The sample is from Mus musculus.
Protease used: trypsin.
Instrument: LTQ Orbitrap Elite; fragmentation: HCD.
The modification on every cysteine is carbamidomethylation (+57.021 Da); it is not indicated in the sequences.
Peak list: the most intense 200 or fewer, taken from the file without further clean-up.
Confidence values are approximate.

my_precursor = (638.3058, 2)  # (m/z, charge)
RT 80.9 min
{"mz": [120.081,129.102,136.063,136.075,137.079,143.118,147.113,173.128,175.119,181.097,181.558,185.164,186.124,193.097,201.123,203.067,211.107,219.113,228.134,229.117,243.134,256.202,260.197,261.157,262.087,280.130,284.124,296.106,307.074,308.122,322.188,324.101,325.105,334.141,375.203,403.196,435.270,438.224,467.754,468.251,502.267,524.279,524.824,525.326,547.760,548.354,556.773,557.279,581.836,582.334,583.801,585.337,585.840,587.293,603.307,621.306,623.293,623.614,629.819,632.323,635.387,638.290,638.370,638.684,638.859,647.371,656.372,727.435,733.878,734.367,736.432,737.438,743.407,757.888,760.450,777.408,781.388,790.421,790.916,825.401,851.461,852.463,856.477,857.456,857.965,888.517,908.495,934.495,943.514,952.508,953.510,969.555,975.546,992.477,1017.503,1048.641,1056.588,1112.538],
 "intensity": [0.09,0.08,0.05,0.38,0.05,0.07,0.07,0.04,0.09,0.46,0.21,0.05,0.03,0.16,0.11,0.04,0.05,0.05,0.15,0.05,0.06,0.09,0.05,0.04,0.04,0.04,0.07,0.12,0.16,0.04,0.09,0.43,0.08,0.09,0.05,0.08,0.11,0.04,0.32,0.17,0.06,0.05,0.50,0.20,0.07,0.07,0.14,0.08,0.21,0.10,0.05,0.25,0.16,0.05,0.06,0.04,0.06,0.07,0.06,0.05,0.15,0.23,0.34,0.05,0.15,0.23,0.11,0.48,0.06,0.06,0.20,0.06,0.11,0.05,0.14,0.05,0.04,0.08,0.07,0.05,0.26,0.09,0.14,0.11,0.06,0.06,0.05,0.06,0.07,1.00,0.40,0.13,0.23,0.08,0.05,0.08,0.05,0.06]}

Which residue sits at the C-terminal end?
R (arginine).

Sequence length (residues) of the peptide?
Length: 10 residues.

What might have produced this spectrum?
YCTDTSIIFR
How sure: 0.99

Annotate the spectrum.
mz,ion
952.508,y8
324.101,b2
953.510,y8 isotope
136.075,Y immonium
467.754,y8-H2O²⁺
851.461,y7
736.432,y6
468.251,y8-H2O²⁺ isotope
635.387,y5
556.773,y9²⁺
296.106,a2
435.270,y3
175.119,y1
322.188,y2
852.463,y7 isotope
120.081,F immonium
325.105,b2 isotope
557.279,y9²⁺ isotope
548.354,y4
1112.538,y9
737.438,y6 isotope
934.495,y8-H2O
137.079,Y immonium isotope

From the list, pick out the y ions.
y1, y2, y3, y4, y5, y6, y7, y8 and y9.

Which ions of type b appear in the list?
b2.

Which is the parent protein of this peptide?
Xaa-Pro dipeptidase (Pepd, Q11136), residues 57 to 66.